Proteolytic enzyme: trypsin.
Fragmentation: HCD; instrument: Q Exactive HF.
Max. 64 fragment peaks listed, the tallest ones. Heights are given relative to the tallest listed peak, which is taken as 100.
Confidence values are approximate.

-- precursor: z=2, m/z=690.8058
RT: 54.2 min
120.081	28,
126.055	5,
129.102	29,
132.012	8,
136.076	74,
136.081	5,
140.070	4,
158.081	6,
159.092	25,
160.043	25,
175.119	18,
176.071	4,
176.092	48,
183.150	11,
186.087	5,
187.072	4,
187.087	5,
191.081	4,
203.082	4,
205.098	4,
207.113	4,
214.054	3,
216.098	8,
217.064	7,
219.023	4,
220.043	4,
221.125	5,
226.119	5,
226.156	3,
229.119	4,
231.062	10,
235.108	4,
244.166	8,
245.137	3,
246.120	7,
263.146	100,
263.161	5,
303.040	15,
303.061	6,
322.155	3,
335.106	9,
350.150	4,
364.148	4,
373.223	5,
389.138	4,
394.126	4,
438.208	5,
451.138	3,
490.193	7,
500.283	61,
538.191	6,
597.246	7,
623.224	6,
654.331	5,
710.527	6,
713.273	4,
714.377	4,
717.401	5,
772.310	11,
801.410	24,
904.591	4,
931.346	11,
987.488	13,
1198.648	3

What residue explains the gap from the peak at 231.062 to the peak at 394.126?
Taking the difference yields 163.064, in agreement with tyrosine (Y), residue mass 163.063.

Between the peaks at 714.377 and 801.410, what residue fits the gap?
Gap: 87.033 | Match: serine (S) | Residue mass: 87.032

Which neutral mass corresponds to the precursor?
A neutral mass of 1379.597 Da follows from (m/z − 1.00728) × 2.

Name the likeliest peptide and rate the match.
1) DDYWSVDPLDR | almost certain

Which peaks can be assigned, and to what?
175.119: y(1), 500.283: y(4), 714.377: y(6), 801.410: y(7), 987.488: y(8), 231.062: b(2), 394.126: b(3), 136.076: imm(Y), 159.092: imm(W)